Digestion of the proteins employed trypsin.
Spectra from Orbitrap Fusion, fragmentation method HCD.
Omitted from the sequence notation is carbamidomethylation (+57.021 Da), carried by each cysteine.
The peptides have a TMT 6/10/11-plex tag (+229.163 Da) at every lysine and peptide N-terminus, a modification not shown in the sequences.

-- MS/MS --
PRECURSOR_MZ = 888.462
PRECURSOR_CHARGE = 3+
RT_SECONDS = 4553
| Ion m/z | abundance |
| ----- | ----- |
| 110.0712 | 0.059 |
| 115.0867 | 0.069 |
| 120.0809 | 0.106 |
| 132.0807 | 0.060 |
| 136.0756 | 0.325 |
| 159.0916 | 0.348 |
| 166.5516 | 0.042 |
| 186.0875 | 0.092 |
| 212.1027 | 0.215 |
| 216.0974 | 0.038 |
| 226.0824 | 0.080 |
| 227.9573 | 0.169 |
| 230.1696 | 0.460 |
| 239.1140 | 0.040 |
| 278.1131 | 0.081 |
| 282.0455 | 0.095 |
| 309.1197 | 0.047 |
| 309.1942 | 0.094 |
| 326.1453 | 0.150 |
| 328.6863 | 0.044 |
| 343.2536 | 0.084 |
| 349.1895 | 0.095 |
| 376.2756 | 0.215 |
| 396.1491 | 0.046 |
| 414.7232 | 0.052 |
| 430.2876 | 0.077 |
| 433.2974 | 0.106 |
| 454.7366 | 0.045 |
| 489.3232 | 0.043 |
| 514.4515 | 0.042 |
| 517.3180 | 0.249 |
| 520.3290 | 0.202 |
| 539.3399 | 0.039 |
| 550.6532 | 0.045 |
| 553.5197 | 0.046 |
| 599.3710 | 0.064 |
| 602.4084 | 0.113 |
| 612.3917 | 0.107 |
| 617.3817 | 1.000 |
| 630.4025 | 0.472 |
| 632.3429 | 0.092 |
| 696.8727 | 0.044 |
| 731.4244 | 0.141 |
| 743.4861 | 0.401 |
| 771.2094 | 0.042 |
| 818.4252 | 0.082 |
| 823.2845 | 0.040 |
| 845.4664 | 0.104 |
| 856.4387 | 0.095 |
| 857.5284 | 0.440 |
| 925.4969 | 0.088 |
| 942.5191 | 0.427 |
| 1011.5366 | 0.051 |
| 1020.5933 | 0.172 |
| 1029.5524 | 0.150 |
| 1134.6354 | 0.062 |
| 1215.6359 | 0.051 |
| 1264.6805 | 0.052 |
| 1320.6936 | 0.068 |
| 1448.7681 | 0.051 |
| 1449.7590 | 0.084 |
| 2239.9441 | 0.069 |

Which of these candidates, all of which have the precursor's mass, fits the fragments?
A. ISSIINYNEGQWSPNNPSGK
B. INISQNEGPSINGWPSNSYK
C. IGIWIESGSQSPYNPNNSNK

The answer is ISSIINYNEGQWSPNNPSGK, option A. Count of matched b and y ions: 20 for A, 4 for B and 2 for C.

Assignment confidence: 0.99
Matched peaks:
y1: 376.28
y2: 433.30
y3: 520.33
y4: 617.38
y4²⁺: 309.19
y5: 731.42
y6: 845.47
y7: 942.52
y8: 1029.55
y9: 1215.64
b1: 343.25
b2: 430.29
b3: 517.32
b4: 630.40
b5: 743.49
b6: 857.53
b7: 1020.59
b8: 1134.64
b10: 1320.69
b11: 1448.77
y4-H2O: 599.37
y6-NH3²⁺: 414.72
y7-NH3: 925.50
y8-H2O: 1011.54
b4-H2O: 612.39
a3: 489.32
a4: 602.41
internal GQ: 186.09
internal PN: 212.10
internal NY: 278.11
internal PNN: 326.15
imm. Y: 136.08
imm. W: 159.09
tag ion: 230.17
b11+i: 1449.76